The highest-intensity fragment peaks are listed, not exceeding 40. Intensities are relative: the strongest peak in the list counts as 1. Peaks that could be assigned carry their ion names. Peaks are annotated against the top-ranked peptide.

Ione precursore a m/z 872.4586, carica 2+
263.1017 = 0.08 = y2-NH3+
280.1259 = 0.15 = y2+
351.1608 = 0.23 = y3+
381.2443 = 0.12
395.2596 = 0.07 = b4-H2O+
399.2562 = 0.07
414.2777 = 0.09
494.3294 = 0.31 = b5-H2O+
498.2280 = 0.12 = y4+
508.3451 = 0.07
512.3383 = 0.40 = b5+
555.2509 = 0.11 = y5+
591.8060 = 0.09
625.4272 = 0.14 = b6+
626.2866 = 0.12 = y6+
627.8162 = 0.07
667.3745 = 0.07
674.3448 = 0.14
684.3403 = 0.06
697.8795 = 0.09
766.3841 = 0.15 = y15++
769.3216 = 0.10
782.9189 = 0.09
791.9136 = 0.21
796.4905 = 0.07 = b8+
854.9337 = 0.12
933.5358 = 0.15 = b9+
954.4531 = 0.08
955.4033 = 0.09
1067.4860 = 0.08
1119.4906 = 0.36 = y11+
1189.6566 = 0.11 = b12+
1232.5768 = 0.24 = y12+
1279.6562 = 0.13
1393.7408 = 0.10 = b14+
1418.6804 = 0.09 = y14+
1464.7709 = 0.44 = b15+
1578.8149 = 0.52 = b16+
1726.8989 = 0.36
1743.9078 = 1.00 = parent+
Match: VLLSVLGNHQGAGFANF [0.99]
Mods: none; Matched intensity: 70%; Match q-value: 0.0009; Measured neutral mass: 1742.903 Da; Specificity: one end was not made by the enzyme

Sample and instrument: Digestion enzyme: trypsin. Instrument = timsTOF Pro; fragmentation = CID.